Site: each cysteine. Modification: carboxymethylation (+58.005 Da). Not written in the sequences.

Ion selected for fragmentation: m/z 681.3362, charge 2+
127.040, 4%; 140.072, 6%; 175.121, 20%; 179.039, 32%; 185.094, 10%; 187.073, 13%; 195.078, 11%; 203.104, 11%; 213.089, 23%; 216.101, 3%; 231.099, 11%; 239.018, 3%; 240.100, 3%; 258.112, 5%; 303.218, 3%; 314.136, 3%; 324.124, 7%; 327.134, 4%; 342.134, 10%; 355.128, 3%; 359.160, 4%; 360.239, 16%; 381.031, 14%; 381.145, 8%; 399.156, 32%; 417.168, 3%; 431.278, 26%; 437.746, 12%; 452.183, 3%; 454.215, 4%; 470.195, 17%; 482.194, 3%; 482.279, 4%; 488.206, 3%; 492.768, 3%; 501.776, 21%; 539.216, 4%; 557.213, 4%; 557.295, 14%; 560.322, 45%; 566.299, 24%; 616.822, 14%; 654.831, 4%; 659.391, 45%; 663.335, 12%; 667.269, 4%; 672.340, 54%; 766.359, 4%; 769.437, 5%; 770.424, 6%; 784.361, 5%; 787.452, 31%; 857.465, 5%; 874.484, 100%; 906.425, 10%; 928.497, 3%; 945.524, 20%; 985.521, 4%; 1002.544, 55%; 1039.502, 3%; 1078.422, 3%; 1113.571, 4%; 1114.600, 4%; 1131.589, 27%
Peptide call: ETEGASQVEAGKR
Estimated confidence: 0.99
PTMs: none
Theoretical neutral mass: 1360.6583 Da
Mass error: -0.3 ppm
Precursor neutral mass: 1360.658 Da
Assigned peaks: [(175.121, "y1+"), (303.218, "y2+"), (360.239, "y3+"), (431.278, "y4+"), (560.322, "y5+"), (659.391, "y6+"), (787.452, "y7+"), (874.484, "y8+"), (437.746, "y8++"), (945.524, "y9+"), (1002.544, "y10+"), (501.776, "y10++"), (1131.589, "y11+"), (566.299, "y11++"), (616.822, "y12++"), (231.099, "b2+"), (417.168, "b4+"), (488.206, "b5+"), (769.437, "y7-H2O+"), (770.424, "y7-NH3+"), (857.465, "y8-NH3+"), (928.497, "y9-NH3+"), (985.521, "y10-NH3+"), (492.768, "y10-H2O++"), (1113.571, "y11-H2O+"), (557.295, "y11-H2O++"), (213.089, "b2-H2O+"), (342.134, "b3-H2O+"), (399.156, "b4-H2O+"), (470.195, "b5-H2O+"), (784.361, "b8-H2O+"), (203.104, "a2+"), (672.340, "prec-H2O++"), (187.073, "int(EG)"), (216.101, "int(SQ)"), (240.100, "int(EGA-H2O)"), (258.112, "int(EGA)"), (359.160, "int(TEGA)")]

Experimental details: The sample was obtained from Sus scrofa. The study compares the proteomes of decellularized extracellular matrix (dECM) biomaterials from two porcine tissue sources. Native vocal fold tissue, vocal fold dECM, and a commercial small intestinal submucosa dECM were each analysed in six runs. The sample: material: small intestinal submucosa; treatment: decellularized (commercial). The proteins were cleaved with trypsin. MS instrument: Orbitrap Fusion.